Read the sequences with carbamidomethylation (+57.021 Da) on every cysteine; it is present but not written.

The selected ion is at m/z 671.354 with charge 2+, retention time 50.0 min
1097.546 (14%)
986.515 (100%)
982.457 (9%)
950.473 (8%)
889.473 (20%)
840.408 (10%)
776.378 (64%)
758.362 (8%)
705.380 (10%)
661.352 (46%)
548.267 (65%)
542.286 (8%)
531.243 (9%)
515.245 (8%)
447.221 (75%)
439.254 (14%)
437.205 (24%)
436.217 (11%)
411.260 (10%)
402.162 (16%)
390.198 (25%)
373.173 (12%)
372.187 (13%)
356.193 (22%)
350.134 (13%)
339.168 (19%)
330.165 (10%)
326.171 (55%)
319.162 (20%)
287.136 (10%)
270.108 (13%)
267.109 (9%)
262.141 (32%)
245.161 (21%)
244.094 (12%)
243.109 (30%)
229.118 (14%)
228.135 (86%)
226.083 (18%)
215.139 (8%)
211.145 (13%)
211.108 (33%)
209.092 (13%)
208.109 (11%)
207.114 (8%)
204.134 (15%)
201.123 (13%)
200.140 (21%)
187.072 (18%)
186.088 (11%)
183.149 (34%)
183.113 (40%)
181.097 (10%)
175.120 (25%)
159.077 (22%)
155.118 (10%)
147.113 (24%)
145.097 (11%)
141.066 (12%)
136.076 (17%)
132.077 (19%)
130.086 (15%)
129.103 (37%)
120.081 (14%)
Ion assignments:
  129.103 y1-H2O
  130.086 y1-NH3
  141.066 TG-H2O internal
  147.113 y1
  159.077 TG internal
  183.149 PI-CO internal
  186.088 GQ internal
  200.140 a2
  201.123 ID-CO internal
  211.108 b2-NH3
  211.145 PI internal
  215.139 LT internal
  228.135 b2
  229.118 ID internal
  243.109 NQ internal
  244.094 QD internal
  262.141 y2
  287.136 TGQ internal
  326.171 PID internal
  330.165 DLT internal
  339.168 b3-NH3
  356.193 b3
  372.187 y3-H2O
  373.173 y3-NH3
  390.198 y3
  402.162 TGQD internal
  436.217 b4-NH3
  439.254 PIDL internal
  447.221 y4
  531.243 y5-NH3
  548.267 y5
  661.352 y6
  758.362 y7-H2O
  776.378 y7
  986.515 y9
  1097.546 y10-NH3
Best candidate: LNQPIDLTGQDK
Assignment confidence: very high
Runners-up: nothing close
Elemental formula: C57H96N16O21
Intensity explained: 71%
Protein's organism: Proteus mirabilis
Neutral mass: 1340.693 Da
Order not shown by the fragments: L1-N2, P4-I5

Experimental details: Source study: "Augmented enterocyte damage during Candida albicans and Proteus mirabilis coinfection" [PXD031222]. The study covers Candida albicans and Proteus mirabilis HI4320. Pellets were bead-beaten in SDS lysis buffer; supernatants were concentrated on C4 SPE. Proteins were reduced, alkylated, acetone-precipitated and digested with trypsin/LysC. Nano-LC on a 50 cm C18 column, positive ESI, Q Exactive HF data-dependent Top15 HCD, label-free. Conditions of this sample: strain: HI4320; medium: KBM cell culture medium; treatment: none (unconditioned medium); time: 5 h. For digestion, trypsin was used. Instrument = Q Exactive HF.